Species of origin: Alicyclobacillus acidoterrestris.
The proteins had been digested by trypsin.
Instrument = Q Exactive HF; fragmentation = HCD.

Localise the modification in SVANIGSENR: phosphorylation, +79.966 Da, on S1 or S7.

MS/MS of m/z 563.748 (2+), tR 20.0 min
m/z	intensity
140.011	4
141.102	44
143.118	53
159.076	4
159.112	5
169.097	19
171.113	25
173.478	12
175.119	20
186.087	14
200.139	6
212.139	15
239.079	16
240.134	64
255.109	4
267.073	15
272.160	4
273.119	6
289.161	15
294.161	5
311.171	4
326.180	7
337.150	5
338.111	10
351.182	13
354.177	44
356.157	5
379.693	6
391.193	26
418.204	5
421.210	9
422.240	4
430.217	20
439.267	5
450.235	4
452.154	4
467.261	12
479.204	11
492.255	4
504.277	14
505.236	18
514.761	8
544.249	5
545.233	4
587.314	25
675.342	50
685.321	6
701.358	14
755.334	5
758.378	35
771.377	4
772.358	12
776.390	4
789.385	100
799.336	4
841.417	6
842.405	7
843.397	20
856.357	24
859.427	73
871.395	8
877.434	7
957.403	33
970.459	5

The ion evidence from y4 at 505.236, y6 at 675.342 and y7 at 789.385 matches a modified S1 and not a modification on S7. The location is S1: S[Phospho]VANIGSENR.

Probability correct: 99%
Fragment assignments:
140.011 → a1
143.118 → VA-CO internal
169.097 → b2-H3PO4
171.113 → VA internal
175.119 → y1
186.087 → AN internal
239.079 → a2
240.134 → b3-H3PO4
267.073 → b2
273.119 → y5-NH3++
289.161 → y2
338.111 → b3
354.177 → b4-H3PO4
418.204 → y3
452.154 → b4
467.261 → b5-H3PO4
505.236 → y4
514.761 → precursor-H3PO4++
544.249 → y5-H2O
545.233 → y5-NH3
675.342 → y6
771.377 → y7-H2O
772.358 → y7-NH3
789.385 → y7
842.405 → y8-H2O
843.397 → y8-NH3